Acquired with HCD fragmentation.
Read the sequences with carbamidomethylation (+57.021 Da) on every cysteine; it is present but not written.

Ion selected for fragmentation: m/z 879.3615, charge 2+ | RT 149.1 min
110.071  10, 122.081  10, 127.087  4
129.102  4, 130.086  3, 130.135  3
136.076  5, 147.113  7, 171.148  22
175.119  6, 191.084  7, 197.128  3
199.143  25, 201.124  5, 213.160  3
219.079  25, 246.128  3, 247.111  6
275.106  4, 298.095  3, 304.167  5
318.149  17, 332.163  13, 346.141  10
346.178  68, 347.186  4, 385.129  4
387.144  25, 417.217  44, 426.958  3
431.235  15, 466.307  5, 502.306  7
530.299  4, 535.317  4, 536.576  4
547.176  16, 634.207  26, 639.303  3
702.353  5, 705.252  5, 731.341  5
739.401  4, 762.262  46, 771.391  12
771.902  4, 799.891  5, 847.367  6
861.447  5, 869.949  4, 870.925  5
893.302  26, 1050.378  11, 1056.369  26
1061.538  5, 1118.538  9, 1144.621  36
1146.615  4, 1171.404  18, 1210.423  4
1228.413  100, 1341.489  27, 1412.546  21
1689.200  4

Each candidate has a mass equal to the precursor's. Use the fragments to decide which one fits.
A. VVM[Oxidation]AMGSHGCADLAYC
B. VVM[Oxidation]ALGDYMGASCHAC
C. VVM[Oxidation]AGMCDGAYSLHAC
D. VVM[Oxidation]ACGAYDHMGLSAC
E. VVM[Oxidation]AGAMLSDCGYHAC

B. Matches among the b and y ions: 5 for A, 16 for B, 6 for C, 5 for D and 6 for E.

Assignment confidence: 0.99
Annotation: imm. H 110.07, imm. Y 136.08, a(2)+ 171.15, int. M[Oxidation]A-CO 191.08, b(2)+ 199.14, int. M[Oxidation]A 219.08, int. VM[Oxidation] 247.11, int. CH 298.10, int. VM[Oxidation]A 318.15, int. M[Oxidation]AL 332.16, b(3)+ 346.18, int. SCH 385.13, y(3)+ 387.14, b(4)+ 417.22, int. VM[Oxidation]AL 431.24, a(5)+ 502.31, b(5)+ 530.30, y(4)+ 547.18, y(5)+ 634.21, b(7)+ 702.35, y(6)+ 705.25, y(7)+ 762.26, y(8)+ 893.30, y(9)+ 1056.37, y(10)+ 1171.40, y(11)-H2O+ 1210.42, y(11)+ 1228.41, y(12)+ 1341.49, y(13)+ 1412.55